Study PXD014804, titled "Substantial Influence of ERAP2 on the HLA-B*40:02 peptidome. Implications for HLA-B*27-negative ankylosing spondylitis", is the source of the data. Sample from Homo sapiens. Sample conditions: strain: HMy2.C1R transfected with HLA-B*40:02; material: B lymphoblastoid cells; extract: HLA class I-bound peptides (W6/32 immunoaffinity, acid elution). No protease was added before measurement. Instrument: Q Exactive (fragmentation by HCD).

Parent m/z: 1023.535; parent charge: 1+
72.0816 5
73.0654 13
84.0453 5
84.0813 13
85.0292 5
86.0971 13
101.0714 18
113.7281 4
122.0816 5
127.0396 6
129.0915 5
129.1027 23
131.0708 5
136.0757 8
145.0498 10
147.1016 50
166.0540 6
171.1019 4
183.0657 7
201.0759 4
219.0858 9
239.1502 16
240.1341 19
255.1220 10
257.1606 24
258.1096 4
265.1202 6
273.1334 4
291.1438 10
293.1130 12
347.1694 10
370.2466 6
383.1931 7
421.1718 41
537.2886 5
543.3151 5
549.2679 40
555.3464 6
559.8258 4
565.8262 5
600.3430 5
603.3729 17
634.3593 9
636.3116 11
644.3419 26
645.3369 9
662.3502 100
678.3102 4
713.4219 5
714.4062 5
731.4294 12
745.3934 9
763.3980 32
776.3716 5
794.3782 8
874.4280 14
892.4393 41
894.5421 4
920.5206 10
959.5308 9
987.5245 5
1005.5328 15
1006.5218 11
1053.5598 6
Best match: YEQKITEL (99%)
Molecular formula: C46H74N10O16
Explained intensity: 57%
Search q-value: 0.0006
Protein's organism: Homo sapiens
Precursor neutral mass: 1022.528 Da
Residues the ladder does not order: Y1-E2
Fragment matches: 662.3502 = b_5; 892.4393 = b_7; 421.1718 = b_3; 549.2679 = b_4; 763.3980 = b_6; 644.3419 = b_5-H2O; 257.1606 = internal-QK; 101.0714 = Q immonium; 603.3729 = y_5; 1005.5328 = prec-H2O; 874.4280 = b_7-H2O; 84.0813 = K-NH3 immonium; 86.0971 = L/I immonium; 731.4294 = y_6; 293.1130 = b_2; 634.3593 = a_5; 745.3934 = b_6-H2O; 136.0757 = Y immonium; 370.2466 = internal-QKI; 265.1202 = a_2; 714.4062 = y_6-NH3; 713.4219 = y_6-H2O; 84.0453 = E-H2O immonium; 258.1096 = internal-EQ